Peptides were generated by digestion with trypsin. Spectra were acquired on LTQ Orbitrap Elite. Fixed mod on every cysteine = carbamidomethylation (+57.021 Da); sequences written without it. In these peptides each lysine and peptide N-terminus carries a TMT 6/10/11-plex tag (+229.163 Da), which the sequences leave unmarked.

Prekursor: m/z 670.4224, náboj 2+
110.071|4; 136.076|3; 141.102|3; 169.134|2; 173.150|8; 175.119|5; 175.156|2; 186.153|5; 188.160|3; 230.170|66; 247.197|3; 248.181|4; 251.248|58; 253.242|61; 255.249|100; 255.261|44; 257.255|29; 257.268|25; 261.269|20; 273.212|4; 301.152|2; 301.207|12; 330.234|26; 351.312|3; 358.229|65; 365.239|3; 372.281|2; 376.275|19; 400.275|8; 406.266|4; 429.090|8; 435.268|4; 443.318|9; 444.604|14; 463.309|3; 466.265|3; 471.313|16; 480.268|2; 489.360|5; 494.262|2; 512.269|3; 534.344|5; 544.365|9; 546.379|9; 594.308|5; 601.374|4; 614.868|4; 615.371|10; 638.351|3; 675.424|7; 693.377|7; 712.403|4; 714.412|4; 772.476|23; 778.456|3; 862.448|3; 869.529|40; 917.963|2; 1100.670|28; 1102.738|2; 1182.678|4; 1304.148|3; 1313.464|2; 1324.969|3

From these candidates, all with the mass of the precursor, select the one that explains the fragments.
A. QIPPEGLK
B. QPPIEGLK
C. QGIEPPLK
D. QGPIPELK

Option A. In terms of matched b and y ions, the counts are 9 for A, 5 for B, 4 for C and 4 for D.

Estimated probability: 99%
Peak assignments: 230.170 cleaved tag; 330.234 a1; 358.229 b1; 376.275 y1; 435.268 y6++; 443.318 a2; 471.313 b2; 489.360 y2; 494.262 internal-PPEGL; 546.379 y3; 675.424 y4; 772.476 y5; 869.529 y6